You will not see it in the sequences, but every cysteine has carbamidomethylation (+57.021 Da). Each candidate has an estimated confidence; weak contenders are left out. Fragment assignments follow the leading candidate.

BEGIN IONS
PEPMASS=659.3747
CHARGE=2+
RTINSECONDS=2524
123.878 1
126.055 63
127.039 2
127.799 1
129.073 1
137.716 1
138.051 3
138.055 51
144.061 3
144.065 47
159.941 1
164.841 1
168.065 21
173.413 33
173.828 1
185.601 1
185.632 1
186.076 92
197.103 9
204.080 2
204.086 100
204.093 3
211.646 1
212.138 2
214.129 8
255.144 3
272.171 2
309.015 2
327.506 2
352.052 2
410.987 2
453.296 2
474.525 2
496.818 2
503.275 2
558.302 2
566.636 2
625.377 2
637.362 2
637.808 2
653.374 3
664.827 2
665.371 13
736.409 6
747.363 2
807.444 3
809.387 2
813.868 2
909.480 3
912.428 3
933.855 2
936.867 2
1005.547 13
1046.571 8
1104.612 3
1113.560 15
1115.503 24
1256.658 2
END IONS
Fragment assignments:
b2-NH3	197.103
b2	214.129
y2-NH3	255.144
y2	272.171
y10++	503.275
a7	625.377
b7	653.374
y6	665.371
y7	736.409
y8	807.444
y10	1005.547
b11	1046.571
y11	1104.612
Candidate: GRVPTAAPPAQPR, highly likely
Formula: C57H96N20O16 | Error: +2.7 ppm | Backbone bonds with an ion: 6 of 12 | Source protein: Alpha-1,3-mannosyl-glycoprotein 2-beta-N-acetylglucosaminyltransferase (MGAT1, P26572) | Location: 84-96 | Species: Homo sapiens | Precursor neutral mass: 1316.735 Da

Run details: This one is from Homo sapiens. Conditions of this sample: material: cells; extract: tryptic digest, VVA lectin enrichment (Tn glycopeptides). Digestion: trypsin. Peptides were fragmented with HCD and the spectra were recorded on Orbitrap Fusion.